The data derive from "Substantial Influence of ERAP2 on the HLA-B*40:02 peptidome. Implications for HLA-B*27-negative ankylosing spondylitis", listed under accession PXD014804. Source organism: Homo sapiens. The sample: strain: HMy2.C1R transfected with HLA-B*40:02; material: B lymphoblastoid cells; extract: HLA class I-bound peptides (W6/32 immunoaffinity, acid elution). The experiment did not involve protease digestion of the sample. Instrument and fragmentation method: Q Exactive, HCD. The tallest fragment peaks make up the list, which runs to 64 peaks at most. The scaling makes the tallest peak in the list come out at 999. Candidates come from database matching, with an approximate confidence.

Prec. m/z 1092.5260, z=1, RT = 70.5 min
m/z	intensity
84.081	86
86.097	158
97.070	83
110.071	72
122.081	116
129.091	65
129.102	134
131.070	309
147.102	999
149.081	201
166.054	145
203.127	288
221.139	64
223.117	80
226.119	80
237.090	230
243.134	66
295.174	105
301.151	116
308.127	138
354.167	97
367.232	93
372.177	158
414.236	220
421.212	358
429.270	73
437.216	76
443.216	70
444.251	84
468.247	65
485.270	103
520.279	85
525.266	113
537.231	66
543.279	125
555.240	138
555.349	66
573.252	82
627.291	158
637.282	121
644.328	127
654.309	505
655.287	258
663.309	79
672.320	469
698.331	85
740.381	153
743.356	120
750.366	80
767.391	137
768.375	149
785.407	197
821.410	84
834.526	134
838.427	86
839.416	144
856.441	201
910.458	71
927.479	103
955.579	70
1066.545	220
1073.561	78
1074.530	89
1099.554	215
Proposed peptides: {"EELSNVLAAM[+15.9949]": "high, 99%"}
Mods: oxidation on M10 | Molecular formula: C45H77N11O18S | Calculated mass: 1091.5169 Da | Intensity explained: 42% | Backbone bonds with an ion: 6 of 9 | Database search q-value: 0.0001 | Source protein: Large ribosomal subunit protein eL36 (RPL36, Q9Y3U8) | Stretches of unproven order: E1-L3, S4-N5
Assignments: {"86.097": "imm. L/I", "166.054": "y1", "237.090": "y2", "243.134": "int EL", "301.151": "int SNV", "308.127": "y3", "372.177": "b3", "414.236": "int LSNV", "421.212": "y4", "520.279": "y5", "555.240": "b5-H2O", "573.252": "b5", "644.328": "a6", "654.309": "b6-H2O", "672.320": "b6", "767.391": "b7-H2O", "768.375": "b7-NH3", "785.407": "b7", "838.427": "b8-H2O", "839.416": "b8-NH3", "856.441": "b8", "910.458": "b9-NH3", "927.479": "b9"}